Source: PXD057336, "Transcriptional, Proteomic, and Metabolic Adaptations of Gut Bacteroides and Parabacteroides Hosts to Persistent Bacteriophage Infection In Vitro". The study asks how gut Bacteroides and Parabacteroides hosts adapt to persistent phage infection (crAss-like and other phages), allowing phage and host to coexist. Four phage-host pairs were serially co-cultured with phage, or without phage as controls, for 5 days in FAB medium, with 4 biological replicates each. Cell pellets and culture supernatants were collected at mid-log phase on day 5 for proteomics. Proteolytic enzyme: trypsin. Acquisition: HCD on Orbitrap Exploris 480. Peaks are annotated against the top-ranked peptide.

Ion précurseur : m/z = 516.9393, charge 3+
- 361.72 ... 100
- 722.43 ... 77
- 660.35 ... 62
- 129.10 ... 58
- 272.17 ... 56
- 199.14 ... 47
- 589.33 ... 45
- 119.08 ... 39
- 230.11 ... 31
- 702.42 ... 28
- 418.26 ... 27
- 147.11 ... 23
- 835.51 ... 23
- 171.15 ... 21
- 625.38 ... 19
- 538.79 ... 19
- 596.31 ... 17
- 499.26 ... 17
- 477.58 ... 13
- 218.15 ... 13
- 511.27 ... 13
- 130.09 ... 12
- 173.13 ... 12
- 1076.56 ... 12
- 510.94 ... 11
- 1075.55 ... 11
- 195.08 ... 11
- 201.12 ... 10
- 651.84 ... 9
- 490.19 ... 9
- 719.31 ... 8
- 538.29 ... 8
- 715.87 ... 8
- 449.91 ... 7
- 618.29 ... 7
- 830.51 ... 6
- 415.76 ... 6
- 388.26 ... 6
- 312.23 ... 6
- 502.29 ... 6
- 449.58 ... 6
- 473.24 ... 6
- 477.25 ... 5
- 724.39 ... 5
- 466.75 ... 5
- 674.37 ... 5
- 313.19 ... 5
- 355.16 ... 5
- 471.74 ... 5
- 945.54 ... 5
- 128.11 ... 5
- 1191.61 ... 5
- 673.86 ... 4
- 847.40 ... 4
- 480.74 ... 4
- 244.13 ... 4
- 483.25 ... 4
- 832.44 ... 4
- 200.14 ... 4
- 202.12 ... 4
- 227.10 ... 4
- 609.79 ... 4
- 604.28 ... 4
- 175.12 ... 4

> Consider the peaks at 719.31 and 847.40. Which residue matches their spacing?
With a residue mass of 128.09, lysine (K) matches the gap of 128.09.

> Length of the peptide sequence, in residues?
14 residues long.

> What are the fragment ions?
y12(2+) at 660.35, y1-18 at 129.10, y6 at 589.33, b2 at 230.11, y7 at 702.42, y1 at 147.11, y10(2+) at 538.79, y11(2+) at 596.31, y2 at 218.15, precursor-17(3+) at 511.27, y1-17 at 130.09, precursor-18(3+) at 510.94, y2-17 at 201.12, y12-17(2+) at 651.84, int(KDMD) at 490.19, b6 at 719.31, y13-17(2+) at 715.87, y8 at 830.51, y8(2+) at 415.76, y4 at 388.26, y13(2+) at 724.39, b8-18(2+) at 471.74, y9 at 945.54, y11 at 1191.61, b7 at 847.40, b8(2+) at 480.74, y13(3+) at 483.25, y2-18 at 200.14, a2 at 202.12, b11(2+) at 609.79, b5 at 604.28

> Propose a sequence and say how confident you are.
TQKDMDKLSNGLAK
Confidence in the match: confident, 99%
Likely also present: VVLPPQKPR (2+), giving y1 at 175.12, b2 at 199.14, y2 at 272.17, b3 at 312.23, y5 at 625.38, y6 at 722.43, y7 at 835.51